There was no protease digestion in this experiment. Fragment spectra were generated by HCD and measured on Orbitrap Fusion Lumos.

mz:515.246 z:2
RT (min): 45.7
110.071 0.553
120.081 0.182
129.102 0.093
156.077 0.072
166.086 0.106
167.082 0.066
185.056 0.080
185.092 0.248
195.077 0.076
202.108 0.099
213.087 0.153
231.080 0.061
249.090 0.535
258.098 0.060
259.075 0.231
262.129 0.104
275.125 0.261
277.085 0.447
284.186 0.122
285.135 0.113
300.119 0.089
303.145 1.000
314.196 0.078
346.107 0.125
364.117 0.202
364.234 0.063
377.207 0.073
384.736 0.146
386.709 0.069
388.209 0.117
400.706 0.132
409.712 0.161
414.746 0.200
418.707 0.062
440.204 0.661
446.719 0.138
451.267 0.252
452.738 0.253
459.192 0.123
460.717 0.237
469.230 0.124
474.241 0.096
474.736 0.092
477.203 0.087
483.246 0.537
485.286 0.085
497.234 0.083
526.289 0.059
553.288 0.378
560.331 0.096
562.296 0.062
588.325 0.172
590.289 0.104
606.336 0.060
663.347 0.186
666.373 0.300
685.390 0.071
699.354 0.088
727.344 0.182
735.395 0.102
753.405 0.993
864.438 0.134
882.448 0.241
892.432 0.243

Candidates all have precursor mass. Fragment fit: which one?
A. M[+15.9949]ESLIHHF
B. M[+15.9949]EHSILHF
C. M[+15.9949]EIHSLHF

Answer: A (M[+15.9949]ESLIHHF).

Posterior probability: 99%
Labelled peaks: 303.145 is y2 | 753.405 is y6 | 440.204 is y3 | 110.071 is imm H | 483.246 is precursor-CH4SO(2+) | 249.090 is a2 | 277.085 is b2 | 553.288 is y4 | 666.373 is y5 | 275.125 is internal HH | 451.267 is internal SLIH | 882.448 is y7 | 259.075 is b2-H2O | 364.117 is b3 | 663.347 is b6-CH4SO | 727.344 is b6 | 120.081 is imm F | 213.087 is b2-CH4SO | 864.438 is y7-H2O | 346.107 is b3-H2O | 459.192 is b4-H2O | 388.209 is internal IHH | 285.135 is y2-H2O | 166.086 is y1 | 590.289 is b5 | 735.395 is y6-H2O | 300.119 is b3-CH4SO | 699.354 is a6 | 477.203 is b4 | 377.207 is y6(2+) | 364.234 is internal LIH | 526.289 is b5-CH4SO